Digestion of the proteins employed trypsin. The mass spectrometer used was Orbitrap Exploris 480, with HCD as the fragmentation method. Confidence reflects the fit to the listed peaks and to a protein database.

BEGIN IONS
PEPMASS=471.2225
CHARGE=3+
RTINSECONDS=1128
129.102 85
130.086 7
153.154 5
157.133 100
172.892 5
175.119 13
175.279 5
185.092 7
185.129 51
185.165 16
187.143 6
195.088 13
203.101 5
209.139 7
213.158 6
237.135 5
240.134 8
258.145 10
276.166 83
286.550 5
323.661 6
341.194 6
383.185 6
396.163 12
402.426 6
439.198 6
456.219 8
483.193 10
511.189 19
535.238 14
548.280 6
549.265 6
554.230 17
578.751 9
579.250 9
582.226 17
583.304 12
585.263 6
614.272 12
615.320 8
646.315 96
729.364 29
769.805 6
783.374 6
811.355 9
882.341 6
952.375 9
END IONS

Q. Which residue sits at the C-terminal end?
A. R, that is, arginine.

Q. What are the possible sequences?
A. ALASGGN[Deamidated]GHPASDTR, 0.90

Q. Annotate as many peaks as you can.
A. 175.12 (y1), 276.17 (y2), 549.27 (y5), 646.32 (y6), 323.66 (y6^2), 783.37 (y7), 535.24 (y11^2), 578.75 (y12^2), 614.27 (y13^2), 185.13 (b2), 383.19 (y7-H2O^2), 157.13 (a2), 195.09 (internal GH), 579.25 (y12^2 M+1)

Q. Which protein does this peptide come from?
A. HECT-type E3 ubiquitin transferase (AXG93_3857s1340, A0A176W5Q2), residues 2162 to 2176; the same sequence is also encoded elsewhere (other genes: 1).

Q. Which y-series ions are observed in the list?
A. y1, y2, y5, y6, y7, y11, y12 and y13.

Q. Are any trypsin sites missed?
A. The peptide contains none.

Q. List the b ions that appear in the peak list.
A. b2.